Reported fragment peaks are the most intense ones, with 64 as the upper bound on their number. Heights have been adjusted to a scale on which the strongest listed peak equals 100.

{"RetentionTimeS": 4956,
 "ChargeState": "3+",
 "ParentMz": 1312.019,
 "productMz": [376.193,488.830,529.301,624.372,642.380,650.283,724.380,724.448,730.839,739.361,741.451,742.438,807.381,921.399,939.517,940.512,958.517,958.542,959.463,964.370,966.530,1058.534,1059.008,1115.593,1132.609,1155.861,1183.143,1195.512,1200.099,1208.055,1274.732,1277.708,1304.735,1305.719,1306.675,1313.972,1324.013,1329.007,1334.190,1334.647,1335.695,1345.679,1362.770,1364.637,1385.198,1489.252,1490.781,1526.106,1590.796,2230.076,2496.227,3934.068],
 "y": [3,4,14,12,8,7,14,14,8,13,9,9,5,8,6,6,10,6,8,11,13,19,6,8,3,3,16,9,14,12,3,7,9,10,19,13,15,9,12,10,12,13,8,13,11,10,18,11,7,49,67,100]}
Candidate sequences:
1) IVTTAGVVSEPITGLPAVNPANQGGLLGLC(+57.02)LDPDFASNR: 0.90
Mods: carbamidomethylation on C30 | Formula: C172H281N47O56S | Calculated monoisotopic mass: 3933.0306 Da | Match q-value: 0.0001 | From protein: Glucose/arabinose dehydrogenase, beta-propeller fold (SAMN05444388_104278, A0A1M5MSB1) | Residues the ladder does not order: I1-V7, S9-E10, P11-L15, A17-G25, G28-L31, D32-A36, S37-R39
Matched peaks: 376.193 y3, 624.372 b7-H2O, 642.380 b7, 730.839 y13-NH3^2, 739.361 y13^2, 741.451 b8, 921.399 y8, 939.517 b10-H2O, 940.512 b10-H2O isotope, 1200.099 y23^2, 1364.637 y12, 1489.252 y29^2, 1590.796 y14, 2496.227 y24

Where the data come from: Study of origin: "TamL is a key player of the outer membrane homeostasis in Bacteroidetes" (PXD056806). The biological source of the sample is Flavobacterium johnsoniae. The protease used was trypsin. The instrument in this experiment was timsTOF Pro.